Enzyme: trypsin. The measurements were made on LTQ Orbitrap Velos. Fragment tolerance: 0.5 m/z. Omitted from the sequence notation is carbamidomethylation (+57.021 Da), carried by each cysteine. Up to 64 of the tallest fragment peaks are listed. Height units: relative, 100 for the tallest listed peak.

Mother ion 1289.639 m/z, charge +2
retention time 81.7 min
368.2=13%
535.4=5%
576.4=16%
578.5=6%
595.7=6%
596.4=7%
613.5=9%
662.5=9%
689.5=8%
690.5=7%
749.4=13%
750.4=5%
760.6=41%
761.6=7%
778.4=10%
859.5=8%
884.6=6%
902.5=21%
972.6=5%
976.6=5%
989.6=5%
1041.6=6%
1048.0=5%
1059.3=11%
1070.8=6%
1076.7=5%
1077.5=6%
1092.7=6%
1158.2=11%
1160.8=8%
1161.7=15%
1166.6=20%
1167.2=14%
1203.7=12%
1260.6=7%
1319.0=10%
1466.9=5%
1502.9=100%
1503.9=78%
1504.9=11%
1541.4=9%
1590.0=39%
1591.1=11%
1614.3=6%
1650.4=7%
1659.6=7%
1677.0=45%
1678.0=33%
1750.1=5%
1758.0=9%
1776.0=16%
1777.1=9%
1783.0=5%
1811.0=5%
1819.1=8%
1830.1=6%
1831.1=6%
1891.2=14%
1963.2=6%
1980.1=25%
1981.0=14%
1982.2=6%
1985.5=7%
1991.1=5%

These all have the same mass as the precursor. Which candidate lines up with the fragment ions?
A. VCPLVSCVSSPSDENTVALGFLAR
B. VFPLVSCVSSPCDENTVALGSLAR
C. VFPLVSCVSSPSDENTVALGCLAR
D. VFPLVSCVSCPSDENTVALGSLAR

C; VFPLVSCVSSPSDENTVALGCLAR.

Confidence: very high, 99%
Peak annotations:
576.4  y5
689.5  y6 +L
760.6  y7 +A
859.5  y8 +V
1203.7  y11 +ENT
1319.0  y12 +D
1502.9  y14 +PS
1590.0  y15 +S
1677.0  y16 +S
1776.0  y17 +V
1166.6  y22^2
902.5  b8
989.6  b9 +S
1076.7  b10 +S
1504.9  b14
1819.1  b17 +NTV
1758.0  y17-18
884.6  b8-18
972.6  b9-17
761.6  y7 13C
1503.9  y14 13C
1591.1  y15 13C
1678.0  y16 13C
1777.1  y17 13C